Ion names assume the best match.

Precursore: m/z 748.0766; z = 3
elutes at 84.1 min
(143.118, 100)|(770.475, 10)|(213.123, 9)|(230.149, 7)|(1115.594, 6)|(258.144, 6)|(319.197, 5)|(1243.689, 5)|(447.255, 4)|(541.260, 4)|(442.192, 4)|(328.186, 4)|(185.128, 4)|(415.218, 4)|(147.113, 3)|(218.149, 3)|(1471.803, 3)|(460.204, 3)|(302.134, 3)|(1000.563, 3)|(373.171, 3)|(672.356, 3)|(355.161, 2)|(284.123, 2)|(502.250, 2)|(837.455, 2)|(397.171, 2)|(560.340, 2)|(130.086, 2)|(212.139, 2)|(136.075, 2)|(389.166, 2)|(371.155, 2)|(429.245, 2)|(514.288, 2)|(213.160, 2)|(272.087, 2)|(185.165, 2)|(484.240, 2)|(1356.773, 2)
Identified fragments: y1-NH3 (130.086), a1 (143.118), y1 (147.113), int VL-CO (185.165), int VL (213.160), y2 (218.149), a2 (230.149), b2 (258.144), int DSV-H2O (284.123), int DSV (302.134), y3 (319.197), int LVD (328.186), b3-H2O (355.161), b3 (373.171), int SDSV (389.166), int DSVL (415.218), y4-H2O (429.245), b4-H2O (442.192), y4 (447.255), b4 (460.204), b5-H2O (541.260), y5 (560.340), b6 (672.356), y7 (770.475), y9 (1000.563), y10 (1115.594), y11 (1243.689), y12 (1356.773), y13 (1471.803)
Suggested sequence: (cam)-ISDSVLVDIKDTEPLIQTAK (medium, 70%) or anything else (very low, 30%)
Precursor neutral mass: 2241.208 Da

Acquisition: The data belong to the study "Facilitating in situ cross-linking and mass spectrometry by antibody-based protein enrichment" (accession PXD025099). The sample was obtained from Homo sapiens. The peptides come from proteins digested with trypsin. The instrument in this experiment was Q Exactive HF; ions were fragmented by HCD.